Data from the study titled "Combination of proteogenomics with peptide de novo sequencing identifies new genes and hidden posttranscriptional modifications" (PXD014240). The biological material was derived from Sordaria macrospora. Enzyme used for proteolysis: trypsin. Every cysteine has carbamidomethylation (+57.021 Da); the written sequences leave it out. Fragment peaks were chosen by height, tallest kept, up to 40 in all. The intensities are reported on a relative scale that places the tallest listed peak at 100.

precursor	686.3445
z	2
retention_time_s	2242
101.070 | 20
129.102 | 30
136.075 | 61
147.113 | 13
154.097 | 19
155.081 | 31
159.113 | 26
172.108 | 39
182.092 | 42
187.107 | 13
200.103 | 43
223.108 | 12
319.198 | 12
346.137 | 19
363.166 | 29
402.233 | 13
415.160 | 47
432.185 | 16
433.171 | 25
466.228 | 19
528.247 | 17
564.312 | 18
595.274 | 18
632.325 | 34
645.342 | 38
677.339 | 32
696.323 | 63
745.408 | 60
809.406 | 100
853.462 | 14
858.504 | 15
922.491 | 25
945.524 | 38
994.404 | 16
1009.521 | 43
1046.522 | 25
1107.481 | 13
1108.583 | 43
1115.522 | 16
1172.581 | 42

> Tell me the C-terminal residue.
K = lysine.

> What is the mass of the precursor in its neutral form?
The value is 1370.674 Da, the product of (m/z − 1.00728) and 2.

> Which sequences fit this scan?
{"QAYSILTEM[Oxidation]TAK": 0.99}

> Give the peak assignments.
147.113: y1 +K | 319.198: y3 +TA | 466.228: y4 +M[Oxidation] | 595.274: y5 +E | 696.323: y6 +T | 809.406: y7 +L | 922.491: y8 +I | 1009.521: y9 +S | 1172.581: y10 +Y | 200.103: b2 +QA | 363.166: b3 +Y | 129.102: y1-18 | 402.233: y4-64 | 632.325: y6-64 | 745.408: y7-64 | 945.524: y9-64 | 1108.583: y10-64 | 182.092: b2-18 | 346.137: b3-17 | 432.185: b4-18 | 433.171: b4-17 | 101.070: a1 | 172.108: a2 | 677.339: prec-18^2 | 136.075: imm Y